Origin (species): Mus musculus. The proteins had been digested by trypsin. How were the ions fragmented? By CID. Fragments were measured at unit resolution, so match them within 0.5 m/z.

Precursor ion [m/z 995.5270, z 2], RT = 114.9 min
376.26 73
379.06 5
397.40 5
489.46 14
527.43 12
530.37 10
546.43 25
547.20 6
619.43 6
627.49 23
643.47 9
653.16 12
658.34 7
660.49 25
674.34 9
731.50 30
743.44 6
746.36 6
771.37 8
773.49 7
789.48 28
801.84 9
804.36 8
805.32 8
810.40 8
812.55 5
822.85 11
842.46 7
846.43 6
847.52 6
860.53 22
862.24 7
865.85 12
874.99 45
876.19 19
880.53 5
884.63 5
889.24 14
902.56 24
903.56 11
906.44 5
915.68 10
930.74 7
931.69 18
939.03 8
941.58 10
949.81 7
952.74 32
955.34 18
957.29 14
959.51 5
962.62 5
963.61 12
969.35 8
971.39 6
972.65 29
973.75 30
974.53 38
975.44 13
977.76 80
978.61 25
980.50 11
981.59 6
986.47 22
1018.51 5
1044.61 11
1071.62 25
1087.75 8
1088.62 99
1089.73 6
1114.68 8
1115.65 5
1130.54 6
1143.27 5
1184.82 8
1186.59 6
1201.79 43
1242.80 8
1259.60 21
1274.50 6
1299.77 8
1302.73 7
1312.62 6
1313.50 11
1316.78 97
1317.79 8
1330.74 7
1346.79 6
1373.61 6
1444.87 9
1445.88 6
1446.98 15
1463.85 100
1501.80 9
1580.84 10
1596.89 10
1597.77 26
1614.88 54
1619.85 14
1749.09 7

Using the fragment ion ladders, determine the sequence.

The precursor appears at m/z 995.5270 with charge 2+; its neutral mass is 1989.039 Da.

From a start of water plus a proton (19.018), the y ions read from the C-terminal end:
y1 376.26: +357.24 = K(+229.16)
y2 489.46: +113.20 = L/I
y3 546.43: +56.97 = G
y4 660.49: +114.06 = N
y5 731.50: +71.01 = A
y6 860.53: +129.03 = E
y7 974.53: +114.00 = N
y8 1088.62: +114.09 = N
y9 1201.79: +113.17 = L/I
y10 1316.78: +114.99 = D
y11 1463.85: +147.07 = F
y 1619.85: +156.00 = maybe R, or G + V; order not shown
y 1749.09: +129.24 = E
The gap from the last y ion to the whole peptide (MH+) is 240.96, which corresponds to maybe L/I + Q; order not shown

Reading from the N-terminal end, the b series starts at a proton (1.007):
b 527.43: +526.42 = residues left unassigned
b 674.34: +146.91 = F
b 789.48: +115.14 = D
b 902.56: +113.08 = L/I
b 1130.54: +227.98 = maybe D + L/I, or E + V, or M + P, or N + N; order not shown
b 1259.60: +129.06 = E
b 1330.74: +71.14 = A
b 1444.87: +114.13 = N
b 1501.80: +56.93 = G
b 1614.88: +113.08 = L/I
Remaining mass between the last b ion and MH+ - H2O: 357.16 = K(+229.16)

Together the steps give <gap 240.96>E<gap 156.00>FDLNNEANGLK(tmt), with each open stretch written as its mass. Leu and Ile weigh the same, so both are written L.

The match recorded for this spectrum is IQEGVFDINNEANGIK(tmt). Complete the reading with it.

240.96: IQ, 241.143 by calculation
156.00: GV, 156.090 by calculation
Total: 1989.037 Da calculated, 1989.039 Da from the precursor.

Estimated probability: 0.99
Explained peaks: 376.26 -> y1 | 489.46 -> y2 | 527.43 -> b5 | 546.43 -> y3 | 643.47 -> y4-NH3 | 660.49 -> y4 | 674.34 -> b6 | 731.50 -> y5 | 771.37 -> b7-H2O | 789.48 -> b7 | 810.40 -> y13++ | 842.46 -> y6-H2O | 860.53 -> y6 | 874.99 -> y14++ | 884.63 -> b8-H2O | 902.56 -> b8 | 903.56 -> b8 isotope | 939.03 -> y15++ | 974.53 -> y7 | 975.44 -> y7 isotope | 986.47 -> precursor-H2O++ | 1071.62 -> y8-NH3 | 1088.62 -> y8 | 1089.73 -> y8 isotope | 1130.54 -> b10 | 1201.79 -> y9 | 1259.60 -> b11 | 1299.77 -> y10-NH3 | 1302.73 -> a12 | 1312.62 -> b12-H2O | 1316.78 -> y10 | 1317.79 -> y10 isotope | 1330.74 -> b12 | 1444.87 -> b13 | 1463.85 -> y11 | 1501.80 -> b14 | 1596.89 -> b15-H2O | 1597.77 -> b15-NH3 | 1614.88 -> b15 | 1619.85 -> y13 | 1749.09 -> y14